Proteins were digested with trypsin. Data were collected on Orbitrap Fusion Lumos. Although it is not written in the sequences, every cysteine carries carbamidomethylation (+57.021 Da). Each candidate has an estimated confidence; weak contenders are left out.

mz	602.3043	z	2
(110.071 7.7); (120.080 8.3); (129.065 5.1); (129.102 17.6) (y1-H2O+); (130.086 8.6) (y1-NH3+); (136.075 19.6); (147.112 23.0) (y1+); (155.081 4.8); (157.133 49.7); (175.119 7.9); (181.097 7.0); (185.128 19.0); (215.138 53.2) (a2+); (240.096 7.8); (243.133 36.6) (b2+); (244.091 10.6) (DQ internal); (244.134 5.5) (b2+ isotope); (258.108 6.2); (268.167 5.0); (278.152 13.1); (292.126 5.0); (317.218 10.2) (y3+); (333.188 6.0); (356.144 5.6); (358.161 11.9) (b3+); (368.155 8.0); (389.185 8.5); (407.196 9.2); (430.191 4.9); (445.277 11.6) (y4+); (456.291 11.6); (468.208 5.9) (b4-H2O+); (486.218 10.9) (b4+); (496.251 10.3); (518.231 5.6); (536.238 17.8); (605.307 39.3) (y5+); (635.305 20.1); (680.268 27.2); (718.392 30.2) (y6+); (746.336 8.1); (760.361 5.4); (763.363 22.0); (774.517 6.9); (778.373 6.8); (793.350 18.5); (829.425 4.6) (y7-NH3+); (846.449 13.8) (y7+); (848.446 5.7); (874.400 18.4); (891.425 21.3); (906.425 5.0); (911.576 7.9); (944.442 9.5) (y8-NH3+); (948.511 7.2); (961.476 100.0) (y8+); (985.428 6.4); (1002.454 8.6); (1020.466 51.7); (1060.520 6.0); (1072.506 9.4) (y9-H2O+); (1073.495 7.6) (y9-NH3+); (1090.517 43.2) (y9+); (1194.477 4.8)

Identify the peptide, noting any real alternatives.
- IEDQICQGLK | 99%

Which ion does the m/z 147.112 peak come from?
Peak m/z 147.112 -> y1+: the last residue (K), charge 1+.